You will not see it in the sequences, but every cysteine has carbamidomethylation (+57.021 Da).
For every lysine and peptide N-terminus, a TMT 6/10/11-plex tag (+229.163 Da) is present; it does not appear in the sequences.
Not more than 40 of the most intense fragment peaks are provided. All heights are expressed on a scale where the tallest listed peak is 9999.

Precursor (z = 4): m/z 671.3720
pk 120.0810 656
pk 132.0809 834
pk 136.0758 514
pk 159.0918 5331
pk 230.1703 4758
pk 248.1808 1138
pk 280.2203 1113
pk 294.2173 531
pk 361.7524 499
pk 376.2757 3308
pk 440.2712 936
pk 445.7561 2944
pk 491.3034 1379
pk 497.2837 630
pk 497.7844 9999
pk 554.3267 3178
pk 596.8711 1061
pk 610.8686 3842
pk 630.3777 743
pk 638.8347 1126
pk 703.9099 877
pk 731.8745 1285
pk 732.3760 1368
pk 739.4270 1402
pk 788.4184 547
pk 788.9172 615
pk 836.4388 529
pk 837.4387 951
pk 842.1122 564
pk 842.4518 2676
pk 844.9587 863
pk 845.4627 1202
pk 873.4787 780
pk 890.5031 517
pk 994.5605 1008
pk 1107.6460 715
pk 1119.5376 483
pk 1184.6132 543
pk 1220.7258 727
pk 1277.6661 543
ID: KYEDLLWAWEGWRDK
Conf.: 99%
Modified residues: only the fixed ones
Chemical formula: C119[13C]12H191N26[15N]3O31
Monoisotopic mass: 2681.4574 Da
Matched intensity: 81%
Bond coverage: 10 of 14
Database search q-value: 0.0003
Protein match: Angiotensin-converting enzyme (ACE, P12821)
Precursor neutral mass: 2681.459 Da
Peaks accounted for:
pk 120.0810 656 "unassigned"
pk 132.0809 834 "unassigned"
pk 136.0758 514 "imm(Y)"
pk 159.0918 5331 "imm(W)"
pk 230.1703 4758 "intact tag"
pk 248.1808 1138 "unassigned"
pk 280.2203 1113 "unassigned"
pk 294.2173 531 "b1++"
pk 361.7524 499 "unassigned"
pk 376.2757 3308 "y1"
pk 440.2712 936 "b3++"
pk 445.7561 2944 "y5++"
pk 491.3034 1379 "y2"
pk 497.2837 630 "unassigned"
pk 497.7844 9999 "b4++"
pk 554.3267 3178 "b5++"
pk 596.8711 1061 "unassigned"
pk 610.8686 3842 "b6++"
pk 630.3777 743 "y3-NH3"
pk 638.8347 1126 "y8++"
pk 703.9099 877 "b7++"
pk 731.8745 1285 "y9++"
pk 732.3760 1368 "y9++ M+1"
pk 739.4270 1402 "b8++"
pk 788.4184 547 "y10++"
pk 788.9172 615 "y10++ M+1"
pk 836.4388 529 "y11-NH3++"
pk 837.4387 951 "unassigned"
pk 842.1122 564 "unassigned"
pk 842.4518 2676 "unassigned"
pk 844.9587 863 "y11++"
pk 845.4627 1202 "y11++ M+1"
pk 873.4787 780 "y5-NH3"
pk 890.5031 517 "y5"
pk 994.5605 1008 "b4"
pk 1107.6460 715 "b5"
pk 1119.5376 483 "unassigned"
pk 1184.6132 543 "unassigned"
pk 1220.7258 727 "b6"
pk 1277.6661 543 "unassigned"

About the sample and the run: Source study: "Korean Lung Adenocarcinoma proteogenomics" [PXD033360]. Organism of origin: Homo sapiens. Recorded for this sample: material: lung tissue; clinical group: never-smoker lung adenocarcinoma without EGFR or ALK alteration; extract: tryptic peptides, high-pH reversed-phase fraction, global proteome; fraction: 15. Digest: trypsin. Acquisition: HCD on Q Exactive.